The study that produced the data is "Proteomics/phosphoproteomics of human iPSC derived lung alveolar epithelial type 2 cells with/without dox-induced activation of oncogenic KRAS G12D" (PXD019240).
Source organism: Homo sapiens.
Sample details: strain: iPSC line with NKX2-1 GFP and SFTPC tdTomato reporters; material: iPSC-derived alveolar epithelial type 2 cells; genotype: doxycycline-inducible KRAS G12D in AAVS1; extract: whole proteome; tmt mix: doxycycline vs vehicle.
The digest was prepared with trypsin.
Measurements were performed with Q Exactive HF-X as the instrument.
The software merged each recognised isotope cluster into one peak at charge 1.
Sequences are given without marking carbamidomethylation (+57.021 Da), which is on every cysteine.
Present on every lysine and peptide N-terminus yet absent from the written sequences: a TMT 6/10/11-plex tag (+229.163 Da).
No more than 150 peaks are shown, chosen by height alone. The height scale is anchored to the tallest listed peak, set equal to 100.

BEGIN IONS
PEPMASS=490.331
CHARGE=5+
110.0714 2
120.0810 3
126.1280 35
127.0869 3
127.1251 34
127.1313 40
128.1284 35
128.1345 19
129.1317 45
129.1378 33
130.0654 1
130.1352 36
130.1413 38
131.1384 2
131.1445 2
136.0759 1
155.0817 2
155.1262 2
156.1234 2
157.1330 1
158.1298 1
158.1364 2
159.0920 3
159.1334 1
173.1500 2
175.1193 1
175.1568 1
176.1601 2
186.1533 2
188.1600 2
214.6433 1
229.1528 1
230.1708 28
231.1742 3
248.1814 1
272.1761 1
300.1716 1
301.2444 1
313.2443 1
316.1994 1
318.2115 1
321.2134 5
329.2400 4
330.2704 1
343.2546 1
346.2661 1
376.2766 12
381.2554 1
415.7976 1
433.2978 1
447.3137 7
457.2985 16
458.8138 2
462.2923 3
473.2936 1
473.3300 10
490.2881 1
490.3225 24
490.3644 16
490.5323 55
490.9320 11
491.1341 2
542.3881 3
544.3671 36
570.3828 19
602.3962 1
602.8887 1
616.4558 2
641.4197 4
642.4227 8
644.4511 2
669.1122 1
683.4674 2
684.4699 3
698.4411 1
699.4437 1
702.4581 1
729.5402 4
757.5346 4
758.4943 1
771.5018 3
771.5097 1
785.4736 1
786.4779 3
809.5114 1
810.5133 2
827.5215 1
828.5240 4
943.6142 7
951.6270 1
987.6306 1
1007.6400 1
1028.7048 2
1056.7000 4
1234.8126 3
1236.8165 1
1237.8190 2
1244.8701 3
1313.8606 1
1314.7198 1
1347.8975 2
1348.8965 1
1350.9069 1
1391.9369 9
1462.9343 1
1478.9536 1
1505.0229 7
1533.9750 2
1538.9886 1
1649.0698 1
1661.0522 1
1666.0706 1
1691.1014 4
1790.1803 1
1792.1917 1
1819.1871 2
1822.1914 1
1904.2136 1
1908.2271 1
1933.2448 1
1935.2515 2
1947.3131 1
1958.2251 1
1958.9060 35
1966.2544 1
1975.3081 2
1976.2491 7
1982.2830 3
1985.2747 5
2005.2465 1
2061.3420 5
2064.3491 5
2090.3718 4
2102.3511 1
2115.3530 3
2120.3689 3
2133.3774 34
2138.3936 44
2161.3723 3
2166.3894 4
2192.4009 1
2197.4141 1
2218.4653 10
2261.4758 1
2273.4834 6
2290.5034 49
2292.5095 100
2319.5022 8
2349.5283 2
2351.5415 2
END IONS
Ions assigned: 129.1317 [reporter]; 127.1313 [reporter]; 130.1413 [reporter]; 130.1352 [reporter]; 128.1284 [reporter]; 126.1280 [reporter]; 127.1251 [reporter]; 129.1378 [reporter]; 230.1708 [tag ion]; 128.1345 [reporter]; 376.2766 [y1]; 473.3300 [y2]; 1391.9369 [y6]; 1505.0229 [y7]; 943.6142 [b4]; 1056.7000 [b5]; 1691.1014 [y8]; 757.5346 [b3]; 729.5402 [a3]; 1244.8701 [y5]; 231.1742 [tag ion 13C]; 120.0810 [imm F]; 159.0920 [imm W]; 644.4511 [b2]; 616.4558 [a2]; 1028.7048 [a5]; 131.1384 [reporter]; 131.1445 [reporter]; 1975.3081 [b9]; 1947.3131 [a9]; 415.7976 [y3++]
What it could be:
1. GKLWLFGKKPK (good)
Modified residues: only the fixed ones
Intensity explained: 40%
Backbone bonds with an ion: 8 of 10
Protein: Formin-binding protein 1-like (FNBP1L, Q5T0N5)
Location: 320-330
Residues the ladder does not order: G1-K2, G7-K8